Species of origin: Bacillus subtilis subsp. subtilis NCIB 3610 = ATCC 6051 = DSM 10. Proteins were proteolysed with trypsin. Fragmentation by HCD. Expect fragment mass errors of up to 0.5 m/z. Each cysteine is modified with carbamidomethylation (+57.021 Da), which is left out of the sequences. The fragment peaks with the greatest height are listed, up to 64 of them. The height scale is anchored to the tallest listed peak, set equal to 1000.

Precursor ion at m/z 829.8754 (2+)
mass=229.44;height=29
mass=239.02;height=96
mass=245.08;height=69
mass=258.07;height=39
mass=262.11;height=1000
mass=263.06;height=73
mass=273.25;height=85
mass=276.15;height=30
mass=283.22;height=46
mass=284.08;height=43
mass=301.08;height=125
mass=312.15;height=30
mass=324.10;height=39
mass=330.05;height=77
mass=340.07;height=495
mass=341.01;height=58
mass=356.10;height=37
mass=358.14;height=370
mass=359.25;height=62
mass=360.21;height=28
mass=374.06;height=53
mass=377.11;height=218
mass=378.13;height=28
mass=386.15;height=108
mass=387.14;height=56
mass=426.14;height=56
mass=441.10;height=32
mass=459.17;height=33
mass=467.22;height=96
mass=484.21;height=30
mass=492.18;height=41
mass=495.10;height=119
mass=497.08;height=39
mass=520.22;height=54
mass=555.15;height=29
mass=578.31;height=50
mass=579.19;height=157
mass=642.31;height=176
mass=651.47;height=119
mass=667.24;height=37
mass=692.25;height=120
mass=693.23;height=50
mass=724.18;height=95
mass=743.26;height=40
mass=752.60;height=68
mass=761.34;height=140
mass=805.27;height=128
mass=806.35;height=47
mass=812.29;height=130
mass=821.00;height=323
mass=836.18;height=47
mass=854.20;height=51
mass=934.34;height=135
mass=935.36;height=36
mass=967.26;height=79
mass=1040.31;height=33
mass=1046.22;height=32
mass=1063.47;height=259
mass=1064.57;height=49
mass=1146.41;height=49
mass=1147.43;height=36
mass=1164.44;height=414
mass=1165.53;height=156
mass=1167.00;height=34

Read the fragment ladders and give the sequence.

The 2+ precursor ion, m/z 829.8754, has neutral mass 1657.736 Da.

y ladder (C-terminus first), start = water + proton (19.018):
y2 262.11: +243.09 = a gap, perhaps D + K/Q, or E + N, or G + W, or R + S
y3 377.11: +115.00 = D
y4 492.18: +115.07 = D
y5 579.19: +87.01 = S
y6 692.25: +113.06 = L/I
y7 805.27: +113.02 = L/I
y8 934.34: +129.07 = E
y9 1063.47: +129.13 = E
y10 1164.44: +100.97 = T
The whole peptide (MH+) lies 494.30 above the last y ion, matching residues not identified by this step

b ions: N-terminus first, starting mass one proton (1.007):
b? 358.14: +357.13 = residues not identified by this step
b? 495.10: +136.96 = H
b? 854.20: +359.10 = residues not identified by this step
b? 967.26: +113.06 = L/I

Putting the steps together: [gap 357.13]HTEELLSDD[gap 243.09]. This is not a full sequence. Mass does not tell L from I, so L stands for either.

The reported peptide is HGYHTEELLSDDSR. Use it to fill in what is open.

- HGY: calculated 357.144, observed 357.13
- SR: calculated 243.133, observed 243.09
Calculated mass 1657.733 Da; observed 1657.736 Da.

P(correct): 99%
Peak labels: 262.11 y2, 340.07 b3-H2O, 1164.44 y10, 358.14 b3, 821.00 prec-H2O 2+, 1063.47 y9, 377.11 y3, 579.19 y5, 1165.53 y10 13C, 761.34 y13 2+, 934.34 y8, 805.27 y7, 692.25 y6, 495.10 b4, 651.47 y11 2+, 467.22 a4, 967.26 b8, 330.05 a3, 245.08 y2-NH3, 359.25 b3 13C, 854.20 b7, 693.23 y6 13C, 578.31 b5-H2O, 1146.41 y10-H2O, 1064.57 y9 13C, 836.18 b7-H2O, 806.35 y7 13C, 492.18 y4, 935.36 y8 13C, 378.13 y3 13C